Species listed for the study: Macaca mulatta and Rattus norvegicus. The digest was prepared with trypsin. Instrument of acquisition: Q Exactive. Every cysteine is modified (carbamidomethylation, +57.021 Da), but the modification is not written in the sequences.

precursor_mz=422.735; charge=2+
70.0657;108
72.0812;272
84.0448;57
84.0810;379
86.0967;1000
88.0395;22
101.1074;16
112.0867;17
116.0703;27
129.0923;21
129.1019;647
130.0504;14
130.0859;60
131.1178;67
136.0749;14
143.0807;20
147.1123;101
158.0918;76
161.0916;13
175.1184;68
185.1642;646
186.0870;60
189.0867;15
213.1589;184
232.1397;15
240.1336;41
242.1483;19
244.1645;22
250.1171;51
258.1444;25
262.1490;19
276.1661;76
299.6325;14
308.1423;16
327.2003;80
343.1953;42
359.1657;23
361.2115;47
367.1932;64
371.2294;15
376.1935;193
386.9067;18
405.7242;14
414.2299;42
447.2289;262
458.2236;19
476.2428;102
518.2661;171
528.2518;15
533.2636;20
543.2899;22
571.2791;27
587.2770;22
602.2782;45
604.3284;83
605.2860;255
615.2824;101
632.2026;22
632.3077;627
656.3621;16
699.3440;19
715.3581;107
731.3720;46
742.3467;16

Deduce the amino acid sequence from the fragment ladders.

From precursor m/z 422.735 and charge 2+, the neutral mass comes to 843.455 Da.

From a start of water plus a proton (19.018), the y ions read from the C-terminal end:
y1 175.1184: +156.1006 = R
y2 232.1397: +57.0213 = G
y4 376.1935: +144.0538 = possibly G + S (order not shown)
y5 447.2289: +71.0354 = A
y6 518.2661: +71.0372 = A
y7 632.3077: +114.0416 = N
y8 731.3720: +99.0643 = V
Last y ion to MH+: 113.09 = L/I

The b-ion series, read from the N-terminus, with a start of 1.007 (one proton):
b2 213.1589: +212.1516 = possibly L/I + V (order not shown)
b3 327.2003: +114.0414 = N

That gives LVNAA[144.0538]GR; these steps do not settle the rest. L stands for leucine or isoleucine, which have the same mass.

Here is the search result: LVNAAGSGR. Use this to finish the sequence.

144.0538: GS, 144.053 by calculation
Peptide mass: 843.456 Da (calculated).

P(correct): 0.99
Ion assignments:
72.0812	imm. V
86.0967	imm. L/I
112.0867	imm. R-NH3
143.0807	AA internal
158.0918	y1-NH3
175.1184	y1
185.1642	a2
186.0870	NA internal
213.1589	b2
232.1397	y2
308.1423	y7-NH3^2
327.2003	b3
359.1657	y4-NH3
376.1935	y4
447.2289	y5
518.2661	y6
615.2824	y7-NH3
632.3077	y7
731.3720	y8